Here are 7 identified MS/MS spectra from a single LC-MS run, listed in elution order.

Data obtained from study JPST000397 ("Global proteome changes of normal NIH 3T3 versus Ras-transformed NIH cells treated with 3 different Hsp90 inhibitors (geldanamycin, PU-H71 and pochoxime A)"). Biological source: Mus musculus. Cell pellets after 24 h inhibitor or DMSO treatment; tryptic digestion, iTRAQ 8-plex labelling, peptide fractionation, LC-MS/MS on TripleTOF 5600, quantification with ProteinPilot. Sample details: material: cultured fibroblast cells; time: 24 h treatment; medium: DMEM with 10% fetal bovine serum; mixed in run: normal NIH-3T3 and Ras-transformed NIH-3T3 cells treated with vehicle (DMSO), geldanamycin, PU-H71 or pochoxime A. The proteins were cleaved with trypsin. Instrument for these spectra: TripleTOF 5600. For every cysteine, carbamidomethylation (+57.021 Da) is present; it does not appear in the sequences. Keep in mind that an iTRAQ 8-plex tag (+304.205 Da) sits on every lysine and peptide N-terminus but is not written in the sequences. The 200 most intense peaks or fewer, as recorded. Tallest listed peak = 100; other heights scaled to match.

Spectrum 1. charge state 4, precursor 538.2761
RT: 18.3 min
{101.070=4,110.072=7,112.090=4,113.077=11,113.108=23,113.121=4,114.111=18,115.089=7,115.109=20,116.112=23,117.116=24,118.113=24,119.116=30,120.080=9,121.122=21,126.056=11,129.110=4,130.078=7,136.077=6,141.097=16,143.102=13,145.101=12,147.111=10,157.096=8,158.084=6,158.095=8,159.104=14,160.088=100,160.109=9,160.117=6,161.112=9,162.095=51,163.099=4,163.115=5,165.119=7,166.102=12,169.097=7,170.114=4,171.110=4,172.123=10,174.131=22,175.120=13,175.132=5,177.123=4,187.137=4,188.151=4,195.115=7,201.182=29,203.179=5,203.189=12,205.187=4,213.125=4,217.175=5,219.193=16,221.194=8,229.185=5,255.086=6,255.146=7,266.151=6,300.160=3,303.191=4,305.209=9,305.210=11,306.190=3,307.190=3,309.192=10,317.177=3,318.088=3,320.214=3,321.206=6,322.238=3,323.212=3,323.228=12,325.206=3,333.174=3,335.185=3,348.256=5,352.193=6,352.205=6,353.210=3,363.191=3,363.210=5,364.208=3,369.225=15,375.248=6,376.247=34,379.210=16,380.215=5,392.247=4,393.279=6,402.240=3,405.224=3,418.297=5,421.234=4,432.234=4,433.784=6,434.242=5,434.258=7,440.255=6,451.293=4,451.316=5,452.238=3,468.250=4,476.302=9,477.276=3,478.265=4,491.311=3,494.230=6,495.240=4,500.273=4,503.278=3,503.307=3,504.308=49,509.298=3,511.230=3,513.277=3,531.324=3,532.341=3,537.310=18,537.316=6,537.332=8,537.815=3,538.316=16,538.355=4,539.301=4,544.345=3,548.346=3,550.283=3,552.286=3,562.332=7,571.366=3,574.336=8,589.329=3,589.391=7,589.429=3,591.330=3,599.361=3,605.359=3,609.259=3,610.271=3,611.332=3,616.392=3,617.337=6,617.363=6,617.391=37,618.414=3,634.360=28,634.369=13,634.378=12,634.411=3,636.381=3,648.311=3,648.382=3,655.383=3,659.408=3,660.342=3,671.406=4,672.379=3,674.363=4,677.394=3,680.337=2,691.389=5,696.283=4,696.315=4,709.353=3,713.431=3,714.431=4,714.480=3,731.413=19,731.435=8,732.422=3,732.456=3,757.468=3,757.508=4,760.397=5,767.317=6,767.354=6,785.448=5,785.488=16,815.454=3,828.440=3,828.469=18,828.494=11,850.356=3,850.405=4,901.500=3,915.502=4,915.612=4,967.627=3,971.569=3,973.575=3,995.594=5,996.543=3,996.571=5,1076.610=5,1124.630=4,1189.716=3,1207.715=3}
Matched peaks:
Q immonium 101.07
reporter ion 113.11
reporter ion 113.12
reporter ion 114.11
reporter ion 115.11
reporter ion 116.11
reporter ion 117.12
reporter ion 118.11
reporter ion 119.12
reporter ion 121.12
y1-NH3 158.10
y1 175.12
whole tag 305.21
y3 379.21
y3 13C 380.22
b2 2+ 433.78
b1 434.26
y4 494.23
b4 2+ 562.33
y5 609.26
y6 696.28
y7 767.32
y12-NH3 2+ 850.41
b3 995.59
Candidate: EKEQLM(+15.99)ASDDFGR
Assignment confidence: 0.90

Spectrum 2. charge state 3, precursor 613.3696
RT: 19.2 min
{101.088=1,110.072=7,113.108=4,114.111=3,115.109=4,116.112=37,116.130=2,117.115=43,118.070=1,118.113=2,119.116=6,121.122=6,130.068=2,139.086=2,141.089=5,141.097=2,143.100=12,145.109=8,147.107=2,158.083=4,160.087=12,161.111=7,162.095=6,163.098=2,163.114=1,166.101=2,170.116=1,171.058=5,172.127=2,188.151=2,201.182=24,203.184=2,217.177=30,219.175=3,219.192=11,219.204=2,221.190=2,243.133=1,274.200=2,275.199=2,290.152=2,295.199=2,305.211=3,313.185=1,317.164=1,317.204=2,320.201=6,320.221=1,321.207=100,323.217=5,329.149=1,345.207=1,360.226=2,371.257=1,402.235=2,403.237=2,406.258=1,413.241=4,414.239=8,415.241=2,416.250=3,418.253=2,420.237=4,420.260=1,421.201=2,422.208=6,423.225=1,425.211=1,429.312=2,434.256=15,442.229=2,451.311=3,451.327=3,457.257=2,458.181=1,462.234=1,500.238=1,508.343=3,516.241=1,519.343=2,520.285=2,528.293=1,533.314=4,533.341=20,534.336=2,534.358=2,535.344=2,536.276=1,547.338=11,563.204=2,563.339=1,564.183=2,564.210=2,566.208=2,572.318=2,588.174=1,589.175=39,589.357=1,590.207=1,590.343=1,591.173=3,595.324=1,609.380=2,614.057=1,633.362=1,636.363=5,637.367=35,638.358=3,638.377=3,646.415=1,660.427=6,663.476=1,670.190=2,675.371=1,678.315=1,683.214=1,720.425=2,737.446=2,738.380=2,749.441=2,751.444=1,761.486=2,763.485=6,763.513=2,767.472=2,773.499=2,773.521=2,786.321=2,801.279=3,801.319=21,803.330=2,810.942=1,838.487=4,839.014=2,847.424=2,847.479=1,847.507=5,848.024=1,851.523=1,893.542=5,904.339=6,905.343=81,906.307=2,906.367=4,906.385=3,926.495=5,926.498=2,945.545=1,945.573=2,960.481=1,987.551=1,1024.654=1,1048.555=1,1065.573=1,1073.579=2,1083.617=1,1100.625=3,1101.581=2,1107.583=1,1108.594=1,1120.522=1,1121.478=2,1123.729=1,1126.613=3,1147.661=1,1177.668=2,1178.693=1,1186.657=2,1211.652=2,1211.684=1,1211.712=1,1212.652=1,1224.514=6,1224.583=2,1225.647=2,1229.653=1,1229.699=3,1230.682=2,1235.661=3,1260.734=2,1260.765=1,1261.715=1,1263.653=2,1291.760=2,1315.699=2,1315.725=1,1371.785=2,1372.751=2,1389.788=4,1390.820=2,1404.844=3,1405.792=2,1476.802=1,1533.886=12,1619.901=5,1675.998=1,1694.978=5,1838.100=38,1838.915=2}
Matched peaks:
reporter ion 113.11
reporter ion 114.11
reporter ion 115.11
reporter ion 116.11
reporter ion 117.12
reporter ion 118.11
reporter ion 119.12
reporter ion 121.12
whole tag 305.21
y4-H2O 2+ 360.23
a1 406.26
b1 434.26
y1 451.31
y2 508.34
a2 519.34
b2 547.34
y3 609.38
y9-H2O 2+ 637.37
b3 660.43
y4-NH3 720.43
y4 737.45
b4 773.52
y5 893.54
b6 945.57
y7-NH3 1048.56
y7 1065.57
y8 1178.69
b8-H2O 1211.71
b8 1229.70
y9 1291.76
y10 1404.84
parent 1838.10
Candidate: ELIIGDRQTGK
Assignment confidence: 0.90

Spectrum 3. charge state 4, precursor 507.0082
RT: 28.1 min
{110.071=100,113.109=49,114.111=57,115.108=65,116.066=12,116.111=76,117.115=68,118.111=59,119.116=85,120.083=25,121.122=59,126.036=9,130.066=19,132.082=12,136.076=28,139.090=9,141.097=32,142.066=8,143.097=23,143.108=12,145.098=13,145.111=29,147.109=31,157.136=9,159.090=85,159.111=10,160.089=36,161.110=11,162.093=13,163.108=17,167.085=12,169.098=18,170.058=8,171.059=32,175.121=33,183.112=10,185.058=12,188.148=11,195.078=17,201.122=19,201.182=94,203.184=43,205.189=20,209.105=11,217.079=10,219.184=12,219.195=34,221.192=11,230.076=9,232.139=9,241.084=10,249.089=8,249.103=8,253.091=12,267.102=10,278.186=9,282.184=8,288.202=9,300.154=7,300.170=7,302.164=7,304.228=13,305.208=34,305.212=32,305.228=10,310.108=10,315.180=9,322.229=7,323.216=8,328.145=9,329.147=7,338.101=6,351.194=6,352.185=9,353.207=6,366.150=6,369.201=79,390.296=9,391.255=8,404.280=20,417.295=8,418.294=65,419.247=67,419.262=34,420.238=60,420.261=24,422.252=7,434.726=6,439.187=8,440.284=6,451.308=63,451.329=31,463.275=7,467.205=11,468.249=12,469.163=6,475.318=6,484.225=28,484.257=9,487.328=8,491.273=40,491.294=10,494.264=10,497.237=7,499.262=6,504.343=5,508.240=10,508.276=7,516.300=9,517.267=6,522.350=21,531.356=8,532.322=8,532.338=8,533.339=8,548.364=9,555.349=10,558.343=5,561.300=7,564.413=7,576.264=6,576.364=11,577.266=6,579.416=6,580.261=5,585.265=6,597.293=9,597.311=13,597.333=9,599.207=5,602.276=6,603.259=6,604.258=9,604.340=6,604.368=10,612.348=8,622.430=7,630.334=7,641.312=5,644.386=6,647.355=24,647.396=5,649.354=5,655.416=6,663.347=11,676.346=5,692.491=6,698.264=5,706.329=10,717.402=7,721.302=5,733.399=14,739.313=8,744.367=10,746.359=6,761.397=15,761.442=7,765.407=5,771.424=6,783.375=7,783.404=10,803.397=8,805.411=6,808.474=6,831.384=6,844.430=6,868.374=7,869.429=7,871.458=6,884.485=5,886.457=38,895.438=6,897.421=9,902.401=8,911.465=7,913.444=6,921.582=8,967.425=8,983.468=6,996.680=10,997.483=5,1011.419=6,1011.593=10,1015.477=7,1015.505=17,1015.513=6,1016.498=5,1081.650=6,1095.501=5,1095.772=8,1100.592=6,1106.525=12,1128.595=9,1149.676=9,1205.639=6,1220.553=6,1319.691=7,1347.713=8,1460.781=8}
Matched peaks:
H immonium 110.07
reporter ion 113.11
reporter ion 114.11
reporter ion 115.11
reporter ion 116.11
reporter ion 117.12
reporter ion 118.11
reporter ion 119.12
reporter ion 121.12
W immonium 159.09
y1 175.12
y2 232.14
b2 2+ 278.19
whole tag 305.21
y3 369.20
a1 390.30
b1 418.29
b5-H2O 2+ 434.73
y4-NH3 467.21
y4 484.23
b2 555.35
y5 597.31
b4 771.42
y6 783.40
b5 886.46
y7 897.42
b6-H2O 997.48
b6 1015.51
a7 1100.59
b7 1128.60
Candidate: LHTDDELNWLDHGR
Assignment confidence: 0.99

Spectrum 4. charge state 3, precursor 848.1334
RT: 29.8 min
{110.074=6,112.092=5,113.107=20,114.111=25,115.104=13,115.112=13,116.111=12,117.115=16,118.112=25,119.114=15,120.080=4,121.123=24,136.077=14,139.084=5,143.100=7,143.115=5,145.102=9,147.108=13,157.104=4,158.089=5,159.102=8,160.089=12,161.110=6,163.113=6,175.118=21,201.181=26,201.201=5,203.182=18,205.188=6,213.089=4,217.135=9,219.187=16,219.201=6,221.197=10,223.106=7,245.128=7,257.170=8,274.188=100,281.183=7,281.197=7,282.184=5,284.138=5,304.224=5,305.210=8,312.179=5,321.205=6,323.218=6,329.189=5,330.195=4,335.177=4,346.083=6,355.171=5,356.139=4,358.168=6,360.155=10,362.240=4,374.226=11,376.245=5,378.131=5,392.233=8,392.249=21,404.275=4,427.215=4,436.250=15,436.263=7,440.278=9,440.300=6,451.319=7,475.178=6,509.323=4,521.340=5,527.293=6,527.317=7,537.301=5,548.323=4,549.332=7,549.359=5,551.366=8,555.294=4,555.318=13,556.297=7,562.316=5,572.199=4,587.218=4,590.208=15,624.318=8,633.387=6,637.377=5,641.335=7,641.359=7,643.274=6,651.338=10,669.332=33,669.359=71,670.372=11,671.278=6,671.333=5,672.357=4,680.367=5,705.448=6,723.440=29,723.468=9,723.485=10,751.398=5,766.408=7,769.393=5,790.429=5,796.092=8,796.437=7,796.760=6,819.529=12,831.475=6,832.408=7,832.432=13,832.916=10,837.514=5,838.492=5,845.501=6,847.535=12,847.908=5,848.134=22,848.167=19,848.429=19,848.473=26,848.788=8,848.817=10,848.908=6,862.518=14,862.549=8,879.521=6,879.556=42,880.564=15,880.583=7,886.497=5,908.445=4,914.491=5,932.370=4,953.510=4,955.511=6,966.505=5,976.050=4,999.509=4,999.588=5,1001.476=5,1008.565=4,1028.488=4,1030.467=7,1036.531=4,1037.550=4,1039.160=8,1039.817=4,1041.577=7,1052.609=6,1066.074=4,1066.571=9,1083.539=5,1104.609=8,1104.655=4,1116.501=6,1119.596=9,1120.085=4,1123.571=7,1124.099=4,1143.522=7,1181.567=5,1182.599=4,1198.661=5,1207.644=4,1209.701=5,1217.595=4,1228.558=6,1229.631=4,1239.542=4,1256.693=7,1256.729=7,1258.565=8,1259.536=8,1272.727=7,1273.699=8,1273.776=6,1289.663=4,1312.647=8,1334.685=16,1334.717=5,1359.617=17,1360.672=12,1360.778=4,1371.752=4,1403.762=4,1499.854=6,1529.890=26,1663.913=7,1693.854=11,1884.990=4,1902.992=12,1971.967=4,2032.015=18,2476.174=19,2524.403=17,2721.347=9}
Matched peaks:
reporter ion 113.11
reporter ion 114.11
reporter ion 115.10
reporter ion 115.11
reporter ion 116.11
reporter ion 117.12
reporter ion 118.11
reporter ion 119.11
y1-NH3 158.09
y1 175.12
whole tag 305.21
y3 329.19
b1 436.25
y8 2+ 440.28
a2 521.34
b2 549.33
b3 680.37
b4 751.40
b11-NH3 2+ 766.41
b12 2+ 832.43
parent 3+ 848.13
parent 3+ 13C 848.47
y8-NH3 862.52
y8 879.56
y8 13C 880.56
b6 966.51
b7-H2O 1104.61
b9 1334.69
y13-NH3 1403.76
Candidate: MIMATNRPDTLDPALLRPGR
Assignment confidence: 0.90

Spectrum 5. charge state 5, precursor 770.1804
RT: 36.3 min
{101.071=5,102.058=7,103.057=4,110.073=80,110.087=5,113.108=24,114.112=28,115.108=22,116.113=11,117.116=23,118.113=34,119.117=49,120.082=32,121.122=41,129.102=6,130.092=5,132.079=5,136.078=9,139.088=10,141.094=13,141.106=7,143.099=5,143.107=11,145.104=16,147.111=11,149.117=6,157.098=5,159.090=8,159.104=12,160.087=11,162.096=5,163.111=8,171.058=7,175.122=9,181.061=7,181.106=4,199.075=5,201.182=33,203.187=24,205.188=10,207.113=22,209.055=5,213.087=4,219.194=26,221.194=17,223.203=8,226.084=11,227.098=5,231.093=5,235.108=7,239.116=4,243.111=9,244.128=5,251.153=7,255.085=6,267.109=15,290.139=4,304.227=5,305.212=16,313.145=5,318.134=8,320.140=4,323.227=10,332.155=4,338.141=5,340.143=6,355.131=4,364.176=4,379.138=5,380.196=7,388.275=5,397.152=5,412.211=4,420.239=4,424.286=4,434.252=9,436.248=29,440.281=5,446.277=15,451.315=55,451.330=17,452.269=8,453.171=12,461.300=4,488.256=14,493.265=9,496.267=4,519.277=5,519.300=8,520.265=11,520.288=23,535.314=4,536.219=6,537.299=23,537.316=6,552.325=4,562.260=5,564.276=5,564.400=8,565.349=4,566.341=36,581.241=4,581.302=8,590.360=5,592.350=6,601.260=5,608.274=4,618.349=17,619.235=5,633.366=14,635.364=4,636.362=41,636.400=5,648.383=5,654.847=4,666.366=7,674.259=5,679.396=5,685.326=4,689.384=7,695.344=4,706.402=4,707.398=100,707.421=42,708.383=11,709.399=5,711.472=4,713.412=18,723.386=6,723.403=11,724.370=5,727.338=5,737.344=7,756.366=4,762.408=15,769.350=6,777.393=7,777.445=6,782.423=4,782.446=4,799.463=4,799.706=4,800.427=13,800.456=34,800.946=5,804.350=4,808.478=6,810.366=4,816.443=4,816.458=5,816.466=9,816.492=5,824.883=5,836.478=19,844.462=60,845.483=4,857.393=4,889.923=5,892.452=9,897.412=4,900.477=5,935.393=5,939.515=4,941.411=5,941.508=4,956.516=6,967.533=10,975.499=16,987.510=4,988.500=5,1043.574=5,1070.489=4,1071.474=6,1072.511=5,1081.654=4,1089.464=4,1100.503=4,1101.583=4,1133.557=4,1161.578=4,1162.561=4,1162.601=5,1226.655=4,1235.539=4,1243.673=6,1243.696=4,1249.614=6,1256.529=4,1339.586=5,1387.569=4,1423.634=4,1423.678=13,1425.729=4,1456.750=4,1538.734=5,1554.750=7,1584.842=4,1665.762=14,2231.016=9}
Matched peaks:
Q immonium 101.07
H immonium 110.07
reporter ion 113.11
reporter ion 114.11
reporter ion 115.11
reporter ion 116.11
reporter ion 117.12
reporter ion 118.11
reporter ion 119.12
reporter ion 121.12
int(GV-CO) 129.10
int(GV) 157.10
W immonium 159.09
int(SF-CO) 207.11
int(SF) 235.11
int(SGV) 244.13
int(HE) 267.11
whole tag 305.21
int(HEA) 338.14
int(AHM) 340.14
b1 436.25
y1 451.32
int(HEAD) 453.17
b6 2+ 488.26
b2-H2O 519.30
b2 537.30
y2 566.34
b7 2+ 581.30
b3-H2O 618.35
b3 636.36
b4-H2O 689.38
b4 707.40
y3 713.41
y4-H2O 782.42
y4 800.46
a5 816.47
b11-NH3 2+ 824.88
b5 844.46
y13-H2O 2+ 857.39
b12 2+ 889.92
y6-NH3 939.52
y6 956.52
b6 975.50
y7 1043.57
b7 1161.58
b9 1423.68
b11 1665.76
b16 2231.02
Candidate: MTVAHMWFDNQIHEADTTENQSGVSFDK
Assignment confidence: 0.90

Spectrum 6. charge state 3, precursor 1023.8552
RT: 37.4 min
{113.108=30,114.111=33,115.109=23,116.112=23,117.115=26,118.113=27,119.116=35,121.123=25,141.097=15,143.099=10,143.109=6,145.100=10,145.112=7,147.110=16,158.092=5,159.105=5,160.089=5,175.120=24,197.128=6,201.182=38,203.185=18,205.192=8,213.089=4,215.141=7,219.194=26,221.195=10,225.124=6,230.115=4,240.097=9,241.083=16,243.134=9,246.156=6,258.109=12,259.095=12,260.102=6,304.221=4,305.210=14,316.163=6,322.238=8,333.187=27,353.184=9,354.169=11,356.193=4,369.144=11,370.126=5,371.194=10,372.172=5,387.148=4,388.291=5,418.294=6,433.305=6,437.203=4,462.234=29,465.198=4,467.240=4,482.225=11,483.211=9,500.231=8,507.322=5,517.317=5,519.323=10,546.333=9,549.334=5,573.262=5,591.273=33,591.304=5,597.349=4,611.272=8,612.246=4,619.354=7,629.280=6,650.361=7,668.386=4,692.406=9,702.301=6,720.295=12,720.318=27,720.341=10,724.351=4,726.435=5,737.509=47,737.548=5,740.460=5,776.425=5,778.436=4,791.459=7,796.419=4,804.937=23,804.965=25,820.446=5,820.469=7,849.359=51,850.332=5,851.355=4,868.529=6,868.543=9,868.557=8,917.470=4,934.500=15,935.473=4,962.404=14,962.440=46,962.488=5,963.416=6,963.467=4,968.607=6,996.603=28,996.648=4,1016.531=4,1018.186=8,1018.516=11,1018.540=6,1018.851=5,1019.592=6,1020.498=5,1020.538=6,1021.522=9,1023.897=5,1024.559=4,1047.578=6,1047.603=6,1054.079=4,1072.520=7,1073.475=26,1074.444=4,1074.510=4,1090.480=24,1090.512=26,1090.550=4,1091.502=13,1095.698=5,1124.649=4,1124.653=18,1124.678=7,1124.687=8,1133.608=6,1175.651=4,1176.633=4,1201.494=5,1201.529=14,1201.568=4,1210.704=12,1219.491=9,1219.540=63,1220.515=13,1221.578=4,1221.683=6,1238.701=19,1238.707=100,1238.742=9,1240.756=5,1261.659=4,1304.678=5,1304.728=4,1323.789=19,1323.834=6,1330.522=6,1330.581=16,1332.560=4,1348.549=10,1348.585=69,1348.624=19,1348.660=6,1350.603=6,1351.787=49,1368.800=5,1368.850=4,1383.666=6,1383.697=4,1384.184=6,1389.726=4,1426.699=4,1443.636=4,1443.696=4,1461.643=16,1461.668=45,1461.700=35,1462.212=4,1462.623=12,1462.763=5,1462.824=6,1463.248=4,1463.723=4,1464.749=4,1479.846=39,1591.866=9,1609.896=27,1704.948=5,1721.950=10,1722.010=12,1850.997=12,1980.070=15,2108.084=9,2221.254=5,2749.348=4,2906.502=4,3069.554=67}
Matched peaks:
reporter ion 113.11
reporter ion 114.11
reporter ion 115.11
reporter ion 116.11
reporter ion 117.12
reporter ion 118.11
reporter ion 119.12
reporter ion 121.12
y1-NH3 158.09
y1 175.12
int(EL-CO) 215.14
int(EL-H2O) 225.12
int(QE-CO) 230.12
int(QE-H2O) 240.10
int(EE-H2O) 241.08
int(EL) 243.13
y2 246.16
int(QE) 258.11
int(EE) 259.10
whole tag 305.21
y3-NH3 316.16
y3 333.19
int(IQE-H2O) 353.18
int(QNI) 356.19
int(IQE) 371.19
int(EEQ) 387.15
y4 462.23
int(QELE) 500.23
y5-H2O 573.26
y5 591.27
y6-H2O 702.30
y6 720.32
b1 737.51
b8 2+ 804.97
y7 849.36
b2 868.56
y8 962.44
a3 968.61
b3 996.60
parent-NH3 3+ 1018.19
parent-NH3 3+ 13C 1018.52
parent-NH3 3+ 13C2 1018.85
y9-NH3 1073.48
y9 1090.51
b4 1124.68
b14 2+ 1175.65
y10-H2O 1201.53
y10 1219.54
b5-NH3 1221.68
b5 1238.71
b16 2+ 1304.68
y11-H2O 1330.58
y11 1348.59
b6 1351.79
y12-H2O 1443.64
y12 1461.67
b7-NH3 1462.82
b7 1479.85
b8-NH3 1591.87
b9-NH3 1704.95
b9 1722.01
b10 1851.00
b11 1980.07
b13 2221.25
parent 3069.55
Candidate: KMQQNIQELEEQLEEEESAR
Assignment confidence: 0.99

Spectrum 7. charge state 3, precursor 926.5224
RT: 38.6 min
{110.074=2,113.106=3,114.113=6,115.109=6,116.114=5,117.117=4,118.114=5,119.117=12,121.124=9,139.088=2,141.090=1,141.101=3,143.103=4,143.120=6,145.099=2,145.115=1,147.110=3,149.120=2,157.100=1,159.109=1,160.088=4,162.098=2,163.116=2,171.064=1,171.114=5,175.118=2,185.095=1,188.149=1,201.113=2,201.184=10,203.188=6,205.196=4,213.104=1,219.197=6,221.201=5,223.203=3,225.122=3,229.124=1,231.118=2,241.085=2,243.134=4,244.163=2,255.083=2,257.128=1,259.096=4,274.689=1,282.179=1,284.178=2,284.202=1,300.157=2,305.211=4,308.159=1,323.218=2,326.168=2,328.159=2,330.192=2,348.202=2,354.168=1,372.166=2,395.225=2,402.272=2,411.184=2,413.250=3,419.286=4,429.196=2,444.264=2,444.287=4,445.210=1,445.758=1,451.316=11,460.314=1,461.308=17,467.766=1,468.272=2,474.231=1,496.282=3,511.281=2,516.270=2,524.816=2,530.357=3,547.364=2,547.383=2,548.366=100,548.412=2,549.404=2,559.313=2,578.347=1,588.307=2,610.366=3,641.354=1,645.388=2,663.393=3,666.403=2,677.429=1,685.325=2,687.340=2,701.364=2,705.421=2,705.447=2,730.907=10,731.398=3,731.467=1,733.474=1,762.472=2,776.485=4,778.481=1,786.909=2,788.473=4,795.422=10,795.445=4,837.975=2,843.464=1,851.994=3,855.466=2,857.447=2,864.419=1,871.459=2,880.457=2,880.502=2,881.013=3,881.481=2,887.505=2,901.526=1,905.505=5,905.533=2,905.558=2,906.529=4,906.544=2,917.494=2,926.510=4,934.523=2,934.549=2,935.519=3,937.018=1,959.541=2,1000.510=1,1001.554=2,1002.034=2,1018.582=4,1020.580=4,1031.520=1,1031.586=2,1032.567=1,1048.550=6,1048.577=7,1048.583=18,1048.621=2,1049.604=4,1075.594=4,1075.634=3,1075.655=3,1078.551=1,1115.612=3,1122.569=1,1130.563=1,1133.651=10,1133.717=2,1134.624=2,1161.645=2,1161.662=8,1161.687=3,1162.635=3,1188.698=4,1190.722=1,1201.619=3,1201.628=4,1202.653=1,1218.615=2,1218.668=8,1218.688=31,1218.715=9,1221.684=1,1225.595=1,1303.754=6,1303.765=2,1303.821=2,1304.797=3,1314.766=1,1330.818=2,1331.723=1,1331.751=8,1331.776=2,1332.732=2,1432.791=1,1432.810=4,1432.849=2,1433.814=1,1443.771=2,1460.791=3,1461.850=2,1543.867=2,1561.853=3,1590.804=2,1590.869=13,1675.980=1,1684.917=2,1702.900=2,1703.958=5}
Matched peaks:
reporter ion 113.11
reporter ion 114.11
reporter ion 115.11
reporter ion 116.11
reporter ion 117.12
reporter ion 118.11
reporter ion 119.12
int(LG) 171.11
int(LE-H2O) 225.12
int(LE) 243.13
y2 2+ 274.69
int(GLE) 300.16
whole tag 305.21
int(LDP) 326.17
b4-NH3 2+ 395.23
int(GLEE) 429.20
y5-H2O 2+ 444.26
y1 451.32
b1 461.31
b5 2+ 467.77
int(PFTQ) 474.23
y2-H2O 530.36
y2 548.37
y3-H2O 645.39
y3 663.39
b9 2+ 666.40
a3 677.43
int(PFTQNL) 701.36
b3 705.42
b10 2+ 730.91
y4 776.49
b11-NH3 2+ 786.91
b4-H2O 788.47
b11 2+ 795.42
b12-NH3 2+ 843.46
b13 2+ 880.50
y5-H2O 887.51
y5 905.53
a5 906.54
b5 934.55
b14 2+ 937.02
b15 2+ 1001.55
b6 1048.58
y7 1075.63
b17 2+ 1115.61
b7 1161.66
y8 1188.70
b8 1218.69
b9-NH3 1314.77
b9 1331.78
a10 1432.81
a10 13C 1433.81
b10-NH3 1443.77
b10 1460.79
b12-H2O 1684.92
Candidate: RPFTQNLGLEELGIELDPK
Assignment confidence: 0.99